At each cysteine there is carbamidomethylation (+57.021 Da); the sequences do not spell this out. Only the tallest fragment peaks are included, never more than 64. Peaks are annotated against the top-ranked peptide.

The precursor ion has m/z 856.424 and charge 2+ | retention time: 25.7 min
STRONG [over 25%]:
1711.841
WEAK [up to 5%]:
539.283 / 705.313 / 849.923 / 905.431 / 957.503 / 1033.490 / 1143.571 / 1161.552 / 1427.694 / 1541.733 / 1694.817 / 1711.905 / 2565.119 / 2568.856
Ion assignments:
957.503 → y8
1143.571 → y10 +AD
1427.694 → y12 +HF
1541.733 → y13 +N
1711.841 → precursor
Call: AVNHFADLTNEEVPR (90%)
PTMs: none; Formula: C74H114N22O25; Theoretical neutral mass: 1710.8325 Da; Intensity explained: 87%; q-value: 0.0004

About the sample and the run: Sample details: organism: Oncorhynchus mykiss. The protease here was trypsin. The experiment used timsTOF Pro as its mass spectrometer.